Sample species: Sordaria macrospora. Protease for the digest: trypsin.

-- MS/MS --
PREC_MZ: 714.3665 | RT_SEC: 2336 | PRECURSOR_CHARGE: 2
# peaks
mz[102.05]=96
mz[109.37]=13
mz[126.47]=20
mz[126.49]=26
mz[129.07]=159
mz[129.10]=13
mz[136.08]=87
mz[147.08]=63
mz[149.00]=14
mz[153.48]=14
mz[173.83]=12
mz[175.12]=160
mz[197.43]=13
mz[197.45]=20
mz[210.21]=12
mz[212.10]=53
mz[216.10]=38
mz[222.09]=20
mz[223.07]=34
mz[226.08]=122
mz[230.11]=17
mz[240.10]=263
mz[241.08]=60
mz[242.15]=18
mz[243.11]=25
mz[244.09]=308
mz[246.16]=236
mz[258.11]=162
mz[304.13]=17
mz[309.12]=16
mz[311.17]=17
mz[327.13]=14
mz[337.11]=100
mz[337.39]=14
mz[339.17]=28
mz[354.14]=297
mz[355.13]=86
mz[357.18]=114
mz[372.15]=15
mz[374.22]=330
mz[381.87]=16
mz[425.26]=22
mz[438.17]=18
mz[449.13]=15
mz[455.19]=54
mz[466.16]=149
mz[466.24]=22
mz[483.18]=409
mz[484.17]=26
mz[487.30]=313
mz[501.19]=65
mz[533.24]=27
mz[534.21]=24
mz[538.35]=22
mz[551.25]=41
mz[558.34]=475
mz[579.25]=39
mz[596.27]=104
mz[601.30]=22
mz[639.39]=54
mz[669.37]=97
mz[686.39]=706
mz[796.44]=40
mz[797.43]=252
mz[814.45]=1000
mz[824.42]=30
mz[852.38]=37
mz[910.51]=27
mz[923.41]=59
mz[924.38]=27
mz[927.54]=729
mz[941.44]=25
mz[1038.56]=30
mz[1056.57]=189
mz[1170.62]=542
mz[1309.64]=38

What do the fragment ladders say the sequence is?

The 2+ precursor ion, m/z 714.3665, has neutral mass 1426.718 Da.

The y series is read from the C-terminus and starts from water plus a proton (19.018):
y1 175.12: +156.10 = R
y2 246.16: +71.04 = A
y3 374.22: +128.06 = Q
y4 487.30: +113.08 = L/I
y5 558.34: +71.04 = A
y6 686.39: +128.05 = Q
y7 814.45: +128.06 = Q
y8 927.54: +113.09 = L/I
y9 1056.57: +129.03 = E
y10 1170.62: +114.05 = N
Whole peptide (MH+) minus the last y ion: 257.11 = maybe A + W, or E + Q; order not shown

From a start of one proton (1.007), the b ions read from the N-terminal end:
b2 258.11: +257.10 = maybe A + W, or C(+57.02) + P, or E + Q; order not shown
b3 372.15: +114.04 = N
b4 501.19: +129.04 = E
b? 941.44: +440.25 = a gap, not read here

Sequence with mass gaps: [257.10]NELQQALQAR. L stands for leucine or isoleucine, which have the same mass.

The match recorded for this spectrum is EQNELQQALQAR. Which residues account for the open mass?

EQ accounts for the 257.10 gap (calc. 257.101).
Whole peptide: calculated 1426.716 Da, measured 1426.718.

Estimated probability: 99%
Assigned peaks: 102.05 -> a1, 175.12 -> y1, 216.10 -> internal NE-CO, 226.08 -> internal NE-H2O, 230.11 -> a2, 240.10 -> b2-H2O, 241.08 -> b2-NH3, 242.15 -> internal LQ, 243.11 -> internal QN, 244.09 -> internal NE, 246.16 -> y2, 258.11 -> b2, 339.17 -> internal NEL-H2O, 354.14 -> b3-H2O, 355.13 -> b3-NH3, 357.18 -> internal NEL, 372.15 -> b3, 374.22 -> y3, 483.18 -> b4-H2O, 484.17 -> b4-NH3, 487.30 -> y4, 501.19 -> b4, 558.34 -> y5, 596.27 -> b5-H2O, 669.37 -> y6-NH3, 686.39 -> y6, 797.43 -> y7-NH3, 814.45 -> y7, 852.38 -> b7-H2O, 910.51 -> y8-NH3, 923.41 -> b8-H2O, 927.54 -> y8, 941.44 -> b8, 1056.57 -> y9, 1170.62 -> y10